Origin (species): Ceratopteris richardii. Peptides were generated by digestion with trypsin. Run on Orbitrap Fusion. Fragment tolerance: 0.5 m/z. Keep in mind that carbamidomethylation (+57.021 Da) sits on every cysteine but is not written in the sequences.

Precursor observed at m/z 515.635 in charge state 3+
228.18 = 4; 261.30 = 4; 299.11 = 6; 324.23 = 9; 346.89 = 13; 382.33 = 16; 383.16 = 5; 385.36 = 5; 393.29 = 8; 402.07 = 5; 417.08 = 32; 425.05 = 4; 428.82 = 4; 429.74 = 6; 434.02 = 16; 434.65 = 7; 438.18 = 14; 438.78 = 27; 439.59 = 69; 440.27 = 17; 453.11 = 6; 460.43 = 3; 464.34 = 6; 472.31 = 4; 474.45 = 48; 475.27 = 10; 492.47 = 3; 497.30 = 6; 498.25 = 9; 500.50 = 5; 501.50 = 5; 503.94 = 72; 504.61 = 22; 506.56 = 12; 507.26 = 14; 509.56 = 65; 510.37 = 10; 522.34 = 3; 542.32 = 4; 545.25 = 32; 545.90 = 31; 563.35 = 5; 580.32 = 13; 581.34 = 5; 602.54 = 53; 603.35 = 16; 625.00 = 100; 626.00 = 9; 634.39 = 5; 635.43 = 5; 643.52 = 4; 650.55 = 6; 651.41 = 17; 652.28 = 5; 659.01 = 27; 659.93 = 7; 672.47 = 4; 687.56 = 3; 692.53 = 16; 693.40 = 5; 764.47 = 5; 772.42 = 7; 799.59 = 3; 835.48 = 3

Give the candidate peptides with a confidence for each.
EVLNAAAIAGIHPLR
Posterior probability: 0.99

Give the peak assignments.
324.23 -> b3-H2O; 346.89 -> y6^2; 382.33 -> y7^2; 385.36 -> y3; 438.18 -> b4-H2O; 438.78 -> y8^2; 439.59 -> y13^3; 474.45 -> y9^2; 522.34 -> y4; 545.25 -> y11^2; 580.32 -> b6-H2O; 602.54 -> y12^2; 651.41 -> b7-H2O; 652.28 -> b7-H2O 13C; 659.01 -> y13^2; 692.53 -> y6; 693.40 -> y6 13C

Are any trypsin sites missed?
No, none.

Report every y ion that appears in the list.
y3, y4, y6, y7, y8, y9, y11, y12 and y13.